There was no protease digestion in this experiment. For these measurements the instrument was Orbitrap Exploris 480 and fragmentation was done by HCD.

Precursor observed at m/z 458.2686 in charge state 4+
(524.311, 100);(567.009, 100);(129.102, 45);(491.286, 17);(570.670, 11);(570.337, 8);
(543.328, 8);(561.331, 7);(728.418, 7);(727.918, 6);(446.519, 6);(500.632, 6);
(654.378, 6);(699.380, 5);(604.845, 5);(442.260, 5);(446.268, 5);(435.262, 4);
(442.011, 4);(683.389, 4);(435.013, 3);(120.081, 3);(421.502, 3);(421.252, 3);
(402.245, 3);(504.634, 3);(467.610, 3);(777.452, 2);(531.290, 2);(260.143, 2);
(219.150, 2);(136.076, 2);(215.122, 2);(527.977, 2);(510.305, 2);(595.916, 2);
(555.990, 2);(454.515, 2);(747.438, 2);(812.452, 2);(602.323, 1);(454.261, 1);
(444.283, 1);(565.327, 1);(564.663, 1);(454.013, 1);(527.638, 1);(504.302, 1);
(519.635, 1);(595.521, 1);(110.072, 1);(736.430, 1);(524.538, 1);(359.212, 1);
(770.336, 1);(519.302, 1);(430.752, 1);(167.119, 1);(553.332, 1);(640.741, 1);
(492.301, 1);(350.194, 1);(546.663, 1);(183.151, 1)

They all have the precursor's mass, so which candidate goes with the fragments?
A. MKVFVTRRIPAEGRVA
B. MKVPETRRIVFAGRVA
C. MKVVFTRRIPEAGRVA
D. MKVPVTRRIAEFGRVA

Candidate A. Matched b and y ion counts: 13 for A, 7 for B, 11 for C and 7 for D.

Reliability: 99%
Peak annotations:
120.081,imm. F
260.143,b2+
350.194,y7++
359.212,b3+
402.245,y4+
442.260,y12+++
454.013,precursor-NH3++++
454.261,precursor-NH3++++ M+1
454.515,precursor-NH3++++ M+2
491.286,y13+++
524.311,y14+++
531.290,y5+
567.009,y15+++
602.323,y6+
604.845,y11-NH3++
654.378,y12-NH3++
699.380,y7+
727.918,y13-NH3++
728.418,y13-NH3++ M+1
736.430,y13++
777.452,y14-NH3++
812.452,y8+